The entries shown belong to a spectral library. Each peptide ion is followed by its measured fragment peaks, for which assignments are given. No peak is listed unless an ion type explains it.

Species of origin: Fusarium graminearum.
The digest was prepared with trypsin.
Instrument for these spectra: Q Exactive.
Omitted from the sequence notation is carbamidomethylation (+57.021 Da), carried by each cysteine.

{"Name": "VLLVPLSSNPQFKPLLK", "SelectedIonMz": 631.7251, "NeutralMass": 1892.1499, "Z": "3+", "peakList": [[147.113,1433,"y1"],[183.150,3201,"internal PL-CO"],[185.165,5566,"a2"],[199.181,567,"internal LL-CO"],[201.124,495,"internal LS"],[211.145,2217,"internal PL"],[213.160,10000,"b2"],[226.119,1054,"internal PQ"],[227.176,655,"internal LL"],[260.197,1052,"y2"],[298.177,1316,"internal PLS"],[326.244,4846,"b3"],[373.188,533,"internal PQF"],[470.335,3171,"y4"],[485.810,861,"y8²⁺"],[499.253,796,"internal PLSSN"],[501.285,897,"internal PQFK"],[598.432,689,"y5"],[629.865,607,"y11²⁺"],[734.932,4189,"y13²⁺"],[735.433,5518,"y13²⁺ 13C"],[745.498,732,"y6"],[970.614,3835,"y8"],[1171.695,565,"y10"],[1258.723,1660,"y11"]]}
Estimated confidence: secure

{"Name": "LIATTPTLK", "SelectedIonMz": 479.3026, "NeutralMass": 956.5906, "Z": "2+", "peakList": [[70.066,612,"Imm-P"],[74.061,332,"Imm-T"],[84.082,594,"Imm-K-NH3"],[86.097,10000,"Imm-L/I"],[129.103,632,"y1-H2O"],[130.086,324,"y1-NH3"],[147.113,490,"y1"],[181.097,183,"internal TP-H2O"],[199.108,283,"internal TP"],[199.181,5781,"a2"],[227.176,1455,"b2"],[260.197,355,"y2"],[440.288,206,"y4-H2O"],[458.299,2273,"y4"],[541.336,187,"y5-H2O"],[559.345,516,"y5"],[660.396,674,"y6"],[713.421,329,"y7-H2O"],[731.432,3623,"y7"],[844.514,253,"y8"]]}
Estimated confidence: secure

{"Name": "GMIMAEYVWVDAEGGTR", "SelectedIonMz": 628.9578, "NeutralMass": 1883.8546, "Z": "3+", "peakList": [[136.076,2457,"Imm-Y"],[159.078,639,"internal GT"],[159.092,4456,"Imm-W"],[161.075,1117,"a2"],[175.119,861,"y1"],[187.108,3049,"internal VD-CO"],[189.069,1415,"b2"],[201.088,763,"internal AE"],[203.085,613,"internal MA"],[215.103,792,"internal VD"],[217.135,1628,"internal MI-CO"],[245.130,955,"internal MI"],[302.153,1240,"b3"],[332.128,1097,"internal MAE"],[364.152,1188,"internal AEY"],[390.211,4126,"y4"],[463.220,645,"internal AEYV"],[519.253,2198,"y5"],[590.291,4736,"y6"],[705.318,10000,"y7"],[804.388,4080,"y8"],[990.464,4231,"y9"],[1089.534,630,"y10"],[1090.538,668,"y10 13C"]]}
Estimated confidence: secure